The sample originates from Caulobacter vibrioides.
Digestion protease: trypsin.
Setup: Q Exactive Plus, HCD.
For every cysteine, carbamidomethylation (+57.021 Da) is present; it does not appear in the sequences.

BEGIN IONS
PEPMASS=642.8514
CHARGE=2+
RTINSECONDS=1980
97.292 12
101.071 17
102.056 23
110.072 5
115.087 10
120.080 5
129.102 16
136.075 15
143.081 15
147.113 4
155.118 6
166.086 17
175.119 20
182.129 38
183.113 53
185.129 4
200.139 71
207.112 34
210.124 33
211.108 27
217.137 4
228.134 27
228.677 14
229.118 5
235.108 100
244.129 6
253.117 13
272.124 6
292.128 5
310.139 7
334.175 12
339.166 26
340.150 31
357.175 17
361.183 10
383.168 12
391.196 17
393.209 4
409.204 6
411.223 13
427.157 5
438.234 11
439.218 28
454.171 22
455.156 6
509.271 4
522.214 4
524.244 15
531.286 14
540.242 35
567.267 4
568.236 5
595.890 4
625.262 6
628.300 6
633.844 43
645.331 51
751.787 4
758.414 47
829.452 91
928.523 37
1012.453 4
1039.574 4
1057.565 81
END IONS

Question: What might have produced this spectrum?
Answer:
1) QVEVAINGIGER (prob. 99%)

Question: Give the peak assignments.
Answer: 101.071: a1, 102.056: imm. E, 175.119: y1, 185.129: internal-AI, 200.139: a2, 210.124: b2-18, 211.108: b2-17, 228.134: b2, 229.118: internal-VE, 339.166: b3-18, 340.150: b3-17, 357.175: b3, 361.183: y3, 438.234: b4-18, 439.218: b4-17, 509.271: b5-18, 531.286: y5, 628.300: y6-17, 633.844: prec-18(2+), 645.331: y6, 758.414: y7, 829.452: y8, 928.523: y9, 1057.565: y10

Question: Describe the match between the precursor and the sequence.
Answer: Calculation gives m/z 642.8490, hence an error of +3.8 ppm.

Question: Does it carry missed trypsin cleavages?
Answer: No.